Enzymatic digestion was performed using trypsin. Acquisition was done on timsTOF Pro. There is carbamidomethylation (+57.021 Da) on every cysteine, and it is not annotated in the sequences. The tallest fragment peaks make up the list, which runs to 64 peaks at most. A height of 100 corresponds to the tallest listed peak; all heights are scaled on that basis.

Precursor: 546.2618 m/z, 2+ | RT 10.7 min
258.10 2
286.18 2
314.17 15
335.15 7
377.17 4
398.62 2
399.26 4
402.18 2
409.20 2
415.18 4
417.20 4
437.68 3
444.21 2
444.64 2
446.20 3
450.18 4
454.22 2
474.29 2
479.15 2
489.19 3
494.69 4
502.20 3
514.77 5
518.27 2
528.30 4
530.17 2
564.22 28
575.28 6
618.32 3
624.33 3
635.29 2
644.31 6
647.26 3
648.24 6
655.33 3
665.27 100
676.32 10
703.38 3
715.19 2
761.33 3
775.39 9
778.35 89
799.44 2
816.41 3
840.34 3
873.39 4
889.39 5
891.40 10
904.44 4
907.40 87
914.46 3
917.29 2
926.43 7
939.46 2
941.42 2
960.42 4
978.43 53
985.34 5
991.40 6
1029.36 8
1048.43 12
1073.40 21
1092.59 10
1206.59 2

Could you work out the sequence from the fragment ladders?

From precursor m/z 546.2618 and charge 2+, the neutral mass comes to 1090.509 Da.

With water plus a proton (19.018) as the starting point, the y ladder from the C-terminus reads:
y2 335.15: +316.13 = a gap that may be C(+57.02) + R (this step gives no order)
y3 450.18: +115.03 = D
y4 564.22: +114.04 = N
y5 665.27: +101.05 = T
y6 778.35: +113.08 = L/I
y7 907.40: +129.05 = perhaps E
y8 978.43: +71.03 = A
Going from the last y ion to the whole peptide (MH+): 113.09 = L/I

For the b series, read from the N-terminus and start from a proton (1.007):
b ion 314.17: +313.16 = a gap of unknown composition
b ion 528.30: +214.13 = a gap that may be L/I + T (this step gives no order)

Putting the steps together: LA[129.05 Da]LTND[316.13 Da]. This is not a full sequence. Read L as L or I.

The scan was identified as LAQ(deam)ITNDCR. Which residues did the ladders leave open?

Q(deam) accounts for the 129.05 gap (calc. 129.043).
C(cam)R accounts for the 316.13 gap (calc. 316.132).
The peptide's calculated mass is 1090.508 Da.

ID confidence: near certain, 99%
Peak labels:
* 286.18 = a3
* 314.17 = b3
* 335.15 = y2
* 450.18 = y3
* 528.30 = b5
* 564.22 = y4
* 624.33 = b6-H2O
* 647.26 = y5-H2O
* 648.24 = y5-NH3
* 665.27 = y5
* 761.33 = y6-NH3
* 778.35 = y6
* 889.39 = y7-H2O
* 907.40 = y7
* 960.42 = y8-H2O
* 978.43 = y8